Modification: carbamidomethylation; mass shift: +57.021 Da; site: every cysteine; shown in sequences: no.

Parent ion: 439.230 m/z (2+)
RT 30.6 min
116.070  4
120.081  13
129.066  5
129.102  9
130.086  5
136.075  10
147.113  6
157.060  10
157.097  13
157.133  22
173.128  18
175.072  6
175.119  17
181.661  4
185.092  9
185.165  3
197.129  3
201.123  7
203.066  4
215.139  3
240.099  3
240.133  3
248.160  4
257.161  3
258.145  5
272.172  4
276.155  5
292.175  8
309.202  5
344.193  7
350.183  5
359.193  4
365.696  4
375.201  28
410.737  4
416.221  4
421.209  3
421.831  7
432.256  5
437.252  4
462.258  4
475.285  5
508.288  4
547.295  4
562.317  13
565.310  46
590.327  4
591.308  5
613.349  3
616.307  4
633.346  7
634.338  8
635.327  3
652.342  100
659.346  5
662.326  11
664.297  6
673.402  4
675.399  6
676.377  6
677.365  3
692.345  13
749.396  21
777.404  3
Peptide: GAPSGAYVR [secure]
Elemental formula: C38H60N12O12
Share of listed intensity explained: 47%
Bonds covered: 6 of 8
Residues the ladder does not order: G1-A2, Y7-V8
What each peak is: {"129.066": "b2", "136.075": "imm. Y", "157.097": "int. PS-CO", "175.119": "y1", "185.092": "int. PS", "257.161": "y2-NH3", "375.201": "y7^2+", "437.252": "y3", "508.288": "y4", "565.310": "y5", "634.338": "y6-H2O", "652.342": "y6", "749.396": "y7"}

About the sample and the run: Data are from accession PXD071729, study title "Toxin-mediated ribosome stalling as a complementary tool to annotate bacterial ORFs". The sample analysed here came from Mycobacterium tuberculosis H37Rv. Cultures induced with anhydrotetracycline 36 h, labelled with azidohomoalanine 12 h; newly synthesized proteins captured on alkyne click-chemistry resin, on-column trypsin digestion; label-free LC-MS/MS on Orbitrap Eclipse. The peptides come from proteins digested with trypsin. What were the spectra measured on? Orbitrap Eclipse.